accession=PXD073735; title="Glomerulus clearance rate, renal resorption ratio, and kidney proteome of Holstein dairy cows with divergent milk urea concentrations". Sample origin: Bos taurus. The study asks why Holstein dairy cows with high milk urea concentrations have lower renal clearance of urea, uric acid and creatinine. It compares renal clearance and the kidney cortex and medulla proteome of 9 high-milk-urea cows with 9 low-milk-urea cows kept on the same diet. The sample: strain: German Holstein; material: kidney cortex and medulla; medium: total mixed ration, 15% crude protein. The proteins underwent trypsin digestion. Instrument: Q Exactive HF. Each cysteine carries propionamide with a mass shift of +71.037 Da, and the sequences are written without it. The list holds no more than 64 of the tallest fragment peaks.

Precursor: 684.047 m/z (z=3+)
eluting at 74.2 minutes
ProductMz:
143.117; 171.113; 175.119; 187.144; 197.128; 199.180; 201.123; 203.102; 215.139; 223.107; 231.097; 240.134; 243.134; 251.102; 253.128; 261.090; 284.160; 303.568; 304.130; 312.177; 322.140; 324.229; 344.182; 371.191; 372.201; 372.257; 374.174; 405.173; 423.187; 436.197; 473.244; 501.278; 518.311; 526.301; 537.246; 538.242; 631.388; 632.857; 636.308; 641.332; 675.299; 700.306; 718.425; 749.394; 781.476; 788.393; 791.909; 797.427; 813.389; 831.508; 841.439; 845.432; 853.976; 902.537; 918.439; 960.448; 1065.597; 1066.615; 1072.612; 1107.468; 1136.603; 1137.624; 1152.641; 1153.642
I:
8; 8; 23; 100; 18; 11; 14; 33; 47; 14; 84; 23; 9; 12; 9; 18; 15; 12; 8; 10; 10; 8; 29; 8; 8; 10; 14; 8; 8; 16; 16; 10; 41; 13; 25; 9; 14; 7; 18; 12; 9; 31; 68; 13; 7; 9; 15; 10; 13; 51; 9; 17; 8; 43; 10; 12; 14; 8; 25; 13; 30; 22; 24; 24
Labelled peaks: 175.119 [y1 +R]; 436.197 [y4 +GM(+15.99)G]; 537.246 [y5 +T]; 700.306 [y6 +Y]; 813.389 [y7 +L]; 1136.603 [y10 +PLL]; 632.857 [y11(2+) +K]; 797.427 [y14(2+) +SLE]; 853.976 [y15(2+) +L]; 231.097 [b2 +TE]; 344.182 [b3 +I]; 372.201 [y4-64]; 473.244 [y5-64]; 636.308 [y6-64]; 749.394 [y7-64]; 1072.612 [y10-64]; 203.102 [a2]; 304.130 [YTG-18 internal]; 322.140 [YTG internal]; 324.229 [PLL internal]
Putative peptide: TEILSLEKPLLLYTGM(+15.99)GR
Reliability: 99%
PTMs: oxidation on M16
Molecular formula: C92H156N22O28S
Theoretical neutral mass: 2049.1180 Da
Cleavages seen: 10 of 17
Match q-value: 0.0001
Protein: NIF3-like protein 1 (NIF3L1, Q05B89)
Taxon: Bos taurus
Order taken from the database: T1-E2, S5-E7, P9-L11, G15-G17
Likely also present: LTSYALSIPFVR [z=2] - 215.139 [b2]; 518.311 [y4]; 631.388 [y5]; 718.425 [y6]; 831.508 [y7]; 1152.641 [y10]